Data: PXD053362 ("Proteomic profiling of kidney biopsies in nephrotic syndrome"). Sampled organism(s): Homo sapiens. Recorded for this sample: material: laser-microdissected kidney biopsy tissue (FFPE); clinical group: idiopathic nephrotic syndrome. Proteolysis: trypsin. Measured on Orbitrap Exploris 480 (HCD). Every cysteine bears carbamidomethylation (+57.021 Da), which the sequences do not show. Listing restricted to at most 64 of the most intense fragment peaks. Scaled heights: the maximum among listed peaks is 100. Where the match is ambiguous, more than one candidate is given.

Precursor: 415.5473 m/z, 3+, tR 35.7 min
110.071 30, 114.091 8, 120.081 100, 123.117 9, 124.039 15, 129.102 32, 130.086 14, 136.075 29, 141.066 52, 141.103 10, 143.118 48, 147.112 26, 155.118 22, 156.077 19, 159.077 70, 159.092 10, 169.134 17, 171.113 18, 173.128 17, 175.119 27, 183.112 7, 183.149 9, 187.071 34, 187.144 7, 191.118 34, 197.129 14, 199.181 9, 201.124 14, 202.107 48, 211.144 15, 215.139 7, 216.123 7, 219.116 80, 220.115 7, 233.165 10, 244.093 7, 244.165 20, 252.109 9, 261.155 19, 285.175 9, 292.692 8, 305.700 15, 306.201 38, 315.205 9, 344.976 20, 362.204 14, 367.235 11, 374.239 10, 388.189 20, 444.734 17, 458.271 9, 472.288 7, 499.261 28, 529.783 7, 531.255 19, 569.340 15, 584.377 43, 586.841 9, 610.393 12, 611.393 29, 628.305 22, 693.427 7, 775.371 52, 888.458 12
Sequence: GEGLIFEHNTK
Assignment confidence: firm, 99%
Mods: none; Calculated mass: 1243.6197 Da; Error: +0.3 ppm; Matched intensity: 35%; Backbone bonds with an ion: 8 of 10; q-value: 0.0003; Species: Homo sapiens; Neutral mass: 1243.620 Da; Stretches of unproven order: G1-E2, N9-T10
Marked peaks: 110.071: Imm-H, 120.081: Imm-F, 129.102: y(1)-H2O, 130.086: y(1)-NH3, 147.112: y(1), 159.077: a(2), 187.071: b(2), 244.093: b(3), 362.204: y(3), 388.189: y(6)^2, 444.734: y(7)^2, 499.261: y(4), 529.783: y(9)^2, 628.305: y(5), 775.371: y(6), 888.458: y(7)